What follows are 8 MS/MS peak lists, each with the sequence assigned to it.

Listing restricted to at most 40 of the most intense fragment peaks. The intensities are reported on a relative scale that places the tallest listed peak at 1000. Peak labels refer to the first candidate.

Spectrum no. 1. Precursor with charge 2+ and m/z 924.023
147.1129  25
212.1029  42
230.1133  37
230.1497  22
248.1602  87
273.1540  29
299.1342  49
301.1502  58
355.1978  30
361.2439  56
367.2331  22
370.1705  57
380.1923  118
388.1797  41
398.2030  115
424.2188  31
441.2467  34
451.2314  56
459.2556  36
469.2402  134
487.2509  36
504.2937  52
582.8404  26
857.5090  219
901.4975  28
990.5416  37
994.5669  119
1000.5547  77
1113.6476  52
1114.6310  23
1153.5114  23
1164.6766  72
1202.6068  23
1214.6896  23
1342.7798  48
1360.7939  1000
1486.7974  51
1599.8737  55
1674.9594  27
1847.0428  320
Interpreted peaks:
y1 +K	147.1129
y2 +T	248.1602
y3 +I	361.2439
y8	857.5090
y9 +H	994.5669
y11 +GI	1164.6766
y11^2	582.8404
y13 +PV	1360.7939
y17	1674.9594
b3 +ATG	230.1133
b4 +A	301.1502
b5 +S	388.1797
b6 +V	487.2509
b11	990.5416
b16	1486.7974
b17 +I	1599.8737
y2-18	230.1497
y13-18	1342.7798
b3-18	212.1029
b5-18	370.1705
b6-18	469.2402
a4	273.1540
a6	459.2556
precursor	1847.0428
int. PSN	299.1342
int. ASVP	355.1978
int. PVGI	367.2331
int. PSNV	398.2030
int. PVGIH	504.2937
Putative IDs:
1. ATGASVPVGIHPSNVVITK (prob. 0.99)
Mods: none
Elemental formula: C82H139N23O25
Calculated monoisotopic mass: 1846.0312 Da
Matched intensity: 86%
Protein's organism: Sordaria macrospora

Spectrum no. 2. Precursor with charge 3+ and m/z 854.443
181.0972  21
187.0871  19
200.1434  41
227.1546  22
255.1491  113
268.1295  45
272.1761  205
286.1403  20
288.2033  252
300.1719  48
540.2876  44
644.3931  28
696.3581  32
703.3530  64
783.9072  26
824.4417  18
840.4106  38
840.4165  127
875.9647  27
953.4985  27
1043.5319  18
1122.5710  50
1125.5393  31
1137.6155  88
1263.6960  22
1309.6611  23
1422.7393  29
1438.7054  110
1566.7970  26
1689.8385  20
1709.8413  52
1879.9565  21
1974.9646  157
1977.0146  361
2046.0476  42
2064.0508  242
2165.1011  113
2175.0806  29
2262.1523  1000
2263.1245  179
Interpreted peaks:
y2 +LR	288.2033
y4 +HD	540.2876
y5 +Y	703.3530
y6 +H	840.4106
y7 +I	953.4985
y9 +AL	1137.6155
y12 +GED	1438.7054
y13 +K	1566.7970
y13^2	783.9072
y15^2 +AL	875.9647
y16 +E	1879.9565
y17 +P	1977.0146
y18 +S	2064.0508
y19 +T	2165.1011
y20 +P	2262.1523
b2 +WL	300.1719
y18-18	2046.0476
y20-18^2	1122.5710
a2	272.1761
int. PTS-18	268.1295
int. PTS	286.1403
Putative IDs:
1. WLPTSPEALKGEDALIHYHDLR (prob. 0.99)
Mods: none
Elemental formula: C117H177N31O34
Calculated monoisotopic mass: 2560.3074 Da
Matched intensity: 74%
Protein's organism: Sordaria macrospora

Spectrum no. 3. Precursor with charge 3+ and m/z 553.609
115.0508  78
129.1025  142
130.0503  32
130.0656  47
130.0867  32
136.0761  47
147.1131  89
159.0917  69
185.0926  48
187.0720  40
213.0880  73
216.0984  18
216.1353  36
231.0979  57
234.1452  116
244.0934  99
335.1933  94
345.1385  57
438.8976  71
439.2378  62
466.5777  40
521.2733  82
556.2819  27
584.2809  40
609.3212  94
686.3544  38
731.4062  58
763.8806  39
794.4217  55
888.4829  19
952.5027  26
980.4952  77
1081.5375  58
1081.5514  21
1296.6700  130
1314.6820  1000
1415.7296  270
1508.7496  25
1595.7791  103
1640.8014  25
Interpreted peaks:
y1 +K	147.1131
y2 +S	234.1452
y3 +T	335.1933
y4 +W	521.2733
y6 +PL	731.4062
y10^2	609.3212
y11 +P	1314.6820
y12 +T	1415.7296
b2 +GG	115.0508
b3 +E	244.0934
b4 +T	345.1385
y1-18	129.1025
y1-17	130.0867
y2-18	216.1353
y11-18	1296.6700
y13-18^2	763.8806
a3	216.0984
int. PS	185.0926
int. GE	187.0720
int. ET-18	213.0880
int. ET	231.0979
int. PSNRE	584.2809
Putative IDs:
1. GGETPSNREPLWTSK (prob. 0.99)
Mods: none
Elemental formula: C71H111N21O25
Calculated monoisotopic mass: 1657.8060 Da
Matched intensity: 76%
Protein's organism: Sordaria macrospora

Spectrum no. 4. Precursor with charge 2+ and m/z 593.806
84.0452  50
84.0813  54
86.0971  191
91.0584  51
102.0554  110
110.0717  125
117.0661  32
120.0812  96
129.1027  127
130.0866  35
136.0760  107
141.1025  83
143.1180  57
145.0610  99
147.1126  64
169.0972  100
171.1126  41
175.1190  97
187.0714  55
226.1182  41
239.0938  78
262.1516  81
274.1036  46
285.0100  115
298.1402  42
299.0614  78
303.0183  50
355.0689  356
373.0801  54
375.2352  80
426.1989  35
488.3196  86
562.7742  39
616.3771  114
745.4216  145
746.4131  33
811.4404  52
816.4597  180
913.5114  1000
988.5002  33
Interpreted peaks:
y1 +R	175.1190
y2 +S	262.1516
y3 +L	375.2352
y4 +I	488.3196
y5 +Q	616.3771
y6 +E	745.4216
y7 +A	816.4597
y8 +P	913.5114
b2 +SG	145.0610
b3 +E	274.1036
a2	117.0661
int. PA-28	141.1025
int. PA	169.0972
int. GE	187.0714
int. EPA	298.1402
int. PAEQ	426.1989
immonium E-18	84.0452
immonium L/I	86.0971
immonium E	102.0554
Putative IDs:
1. SGEPAEQILSR (prob. 0.99)
Mods: none
Elemental formula: C49H83N15O19
Calculated monoisotopic mass: 1185.5990 Da
Matched intensity: 61%
Protein's organism: Sordaria macrospora

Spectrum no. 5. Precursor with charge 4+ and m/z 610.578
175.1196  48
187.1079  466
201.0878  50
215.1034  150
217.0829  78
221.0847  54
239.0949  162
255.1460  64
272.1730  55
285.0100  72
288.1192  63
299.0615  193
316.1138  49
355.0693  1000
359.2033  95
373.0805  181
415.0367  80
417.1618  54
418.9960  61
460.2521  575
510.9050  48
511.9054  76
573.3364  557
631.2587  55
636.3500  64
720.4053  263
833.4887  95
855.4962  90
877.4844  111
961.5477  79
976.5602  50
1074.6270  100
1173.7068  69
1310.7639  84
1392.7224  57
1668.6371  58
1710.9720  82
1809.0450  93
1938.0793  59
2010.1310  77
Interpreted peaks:
y1 +R	175.1196
y2 +P	272.1730
y3 +S	359.2033
y4 +T	460.2521
y5 +L	573.3364
y6 +F	720.4053
y7 +L	833.4887
y8 +Q	961.5477
y9 +L	1074.6270
y10 +V	1173.7068
y11 +H	1310.7639
y15^2	855.4962
y16 +V	1809.0450
y17 +E	1938.0793
b2 +DV	215.1034
b6	631.2587
y2-17	255.1460
a2	187.1079
int. AE	201.0878
int. TD	217.0829
int. TDA	288.1192
int. DAE	316.1138
int. TDAE	417.1618
Putative IDs:
1. DVTDAEVTQAVHVLQLFLTSPR (prob. 0.99)
Mods: none
Elemental formula: C108H175N29O35
Calculated monoisotopic mass: 2438.2805 Da
Matched intensity: 58%
Protein's organism: Sordaria macrospora

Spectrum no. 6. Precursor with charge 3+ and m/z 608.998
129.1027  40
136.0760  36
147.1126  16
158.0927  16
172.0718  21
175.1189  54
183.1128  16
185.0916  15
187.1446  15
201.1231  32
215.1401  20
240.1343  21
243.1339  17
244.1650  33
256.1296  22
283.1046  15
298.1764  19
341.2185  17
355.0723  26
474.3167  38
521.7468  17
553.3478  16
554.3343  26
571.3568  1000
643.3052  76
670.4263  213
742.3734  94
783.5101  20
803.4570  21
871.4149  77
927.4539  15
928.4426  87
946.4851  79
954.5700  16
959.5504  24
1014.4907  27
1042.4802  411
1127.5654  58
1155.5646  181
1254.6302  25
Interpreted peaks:
y1 +R	175.1189
y5	571.3568
y6 +V	670.4263
y7 +I	783.5101
y9 +GN	954.5700
b5	643.3052
b6 +V	742.3734
b7 +E	871.4149
b8 +G	928.4426
b9 +N	1042.4802
b9^2	521.7468
b10 +I	1155.5646
b11 +V	1254.6302
y1-17	158.0927
y5-18	553.3478
y5-17	554.3343
a2	201.1231
a9	1014.4907
a10	1127.5654
int. GN	172.0718
int. PS	185.0916
int. PSL	298.1764
Putative IDs:
1. DLREEVEGNIVPSLVR (prob. 0.99)
Mods: none
Elemental formula: C78H133N23O27
Calculated monoisotopic mass: 1823.9741 Da
Matched intensity: 84%
Protein's organism: Sordaria macrospora

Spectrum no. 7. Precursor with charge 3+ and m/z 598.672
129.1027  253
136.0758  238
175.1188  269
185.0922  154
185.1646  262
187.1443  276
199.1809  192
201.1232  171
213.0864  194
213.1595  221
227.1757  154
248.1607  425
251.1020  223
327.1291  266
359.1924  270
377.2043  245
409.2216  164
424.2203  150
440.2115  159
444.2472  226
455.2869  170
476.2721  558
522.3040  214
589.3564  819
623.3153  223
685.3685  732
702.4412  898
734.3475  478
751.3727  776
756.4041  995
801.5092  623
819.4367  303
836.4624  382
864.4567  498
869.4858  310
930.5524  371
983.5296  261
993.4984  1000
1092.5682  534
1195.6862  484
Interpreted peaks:
y2 +TK	248.1607
y3 +E	377.2043
y4 +V	476.2721
y5 +L	589.3564
y6 +L	702.4412
y7 +V	801.5092
y8 +E	930.5524
b5	623.3153
b6 +Q	751.3727
b7 +L	864.4567
b8 +E	993.4984
b9 +V	1092.5682
y1-18	129.1027
y3-18	359.1924
b6-17	734.3475
b7-17^2	424.2203
a7	836.4624
int. VL-28	185.1646
int. LL-28	199.1809
int. VL	213.1595
int. LL	227.1757
int. LEVL	455.2869
Putative IDs:
1. KEHLDQLEVLLVETK (prob. 0.99)
Mods: none
Elemental formula: C80H136N20O26
Calculated monoisotopic mass: 1792.9935 Da
Matched intensity: 63%
Protein's organism: Sordaria macrospora

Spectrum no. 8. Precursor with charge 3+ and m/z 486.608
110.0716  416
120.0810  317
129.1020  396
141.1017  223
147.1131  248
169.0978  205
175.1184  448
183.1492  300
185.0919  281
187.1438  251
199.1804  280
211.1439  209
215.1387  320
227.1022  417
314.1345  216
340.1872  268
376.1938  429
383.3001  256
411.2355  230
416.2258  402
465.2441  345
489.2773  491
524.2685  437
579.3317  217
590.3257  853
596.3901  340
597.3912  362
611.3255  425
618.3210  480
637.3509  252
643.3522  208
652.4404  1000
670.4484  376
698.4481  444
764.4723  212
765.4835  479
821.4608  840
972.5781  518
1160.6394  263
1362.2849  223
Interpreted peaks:
y1 +K	147.1131
y5	611.3255
y7 +PI	821.4608
y7^2	411.2355
y10 +PEI	1160.6394
b2 +LP	211.1439
b5 +SPE	524.2685
b6 +I	637.3509
y1-18	129.1020
a2	183.1492
int. SPE	314.1345
int. PEI	340.1872
immonium H	110.0716
Putative IDs:
1. LPSPEIPIAQQHK (prob. 0.99)
Mods: none
Elemental formula: C66H108N18O19
Calculated monoisotopic mass: 1456.8038 Da
Matched intensity: 30%
Protein's organism: Sordaria macrospora

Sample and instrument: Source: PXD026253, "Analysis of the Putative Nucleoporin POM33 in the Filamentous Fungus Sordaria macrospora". Taxonomy: Sordaria macrospora. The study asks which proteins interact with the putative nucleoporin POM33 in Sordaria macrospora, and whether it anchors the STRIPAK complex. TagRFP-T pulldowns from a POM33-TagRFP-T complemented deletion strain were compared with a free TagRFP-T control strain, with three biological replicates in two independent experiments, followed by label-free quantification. The peptides result from digestion with trypsin. Analysis was carried out on Q Exactive HF. Peaks come from MaxQuant's processed lists, in which most multiply charged fragments are given as 1+.